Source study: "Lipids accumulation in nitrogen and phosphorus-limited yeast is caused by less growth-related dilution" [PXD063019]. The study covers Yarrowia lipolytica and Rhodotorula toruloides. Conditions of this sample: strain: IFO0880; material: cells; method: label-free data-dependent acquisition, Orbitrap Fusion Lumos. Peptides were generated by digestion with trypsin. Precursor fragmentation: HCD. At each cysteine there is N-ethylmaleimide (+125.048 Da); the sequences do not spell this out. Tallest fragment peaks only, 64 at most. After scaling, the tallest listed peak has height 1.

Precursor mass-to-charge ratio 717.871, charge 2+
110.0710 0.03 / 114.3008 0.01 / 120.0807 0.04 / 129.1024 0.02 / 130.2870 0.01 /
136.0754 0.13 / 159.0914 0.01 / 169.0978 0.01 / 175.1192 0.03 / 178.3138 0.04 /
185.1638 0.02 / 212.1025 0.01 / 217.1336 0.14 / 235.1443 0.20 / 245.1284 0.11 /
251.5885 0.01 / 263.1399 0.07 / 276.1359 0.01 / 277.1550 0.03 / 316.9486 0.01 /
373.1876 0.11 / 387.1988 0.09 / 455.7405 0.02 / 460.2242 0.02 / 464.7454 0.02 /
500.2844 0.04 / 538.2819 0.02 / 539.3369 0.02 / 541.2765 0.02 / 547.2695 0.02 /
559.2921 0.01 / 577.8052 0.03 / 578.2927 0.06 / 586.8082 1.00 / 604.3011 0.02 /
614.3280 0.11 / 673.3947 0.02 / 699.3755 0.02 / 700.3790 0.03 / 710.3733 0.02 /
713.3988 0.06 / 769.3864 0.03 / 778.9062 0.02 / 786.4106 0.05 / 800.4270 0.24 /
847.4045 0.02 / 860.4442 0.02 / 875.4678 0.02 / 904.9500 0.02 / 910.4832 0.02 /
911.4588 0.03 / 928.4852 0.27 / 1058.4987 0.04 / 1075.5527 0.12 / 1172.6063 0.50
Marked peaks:
mz,ion
120.0807,imm(F)
136.0754,imm(Y)
175.1192,y1
235.1443,a2
245.1284,b2-H2O
263.1399,b2
276.1359,int(FQ)
373.1876,int(PFQ)
387.1988,y3
455.7405,y8-H2O 2+
464.7454,y8 2+
500.2844,y4
538.2819,y9 2+
559.2921,int(PFQSV)
577.8052,y10-H2O 2+
578.2927,y10-NH3 2+
586.8082,y10 2+
614.3280,y5
713.3988,y6
800.4270,y7
910.4832,y8-H2O
911.4588,y8-NH3
928.4852,y8
1075.5527,y9
1172.6063,y10
Top hit: YVPFQSVNLPDR
Assignment confidence: 99%
Mods: none | Elemental formula: C66H99N17O19 | Matched intensity: 82% | Bonds covered: 9 of 11 | Observed mass: 1433.727 Da | Stretches of unproven order: Y1-V2, P10-D11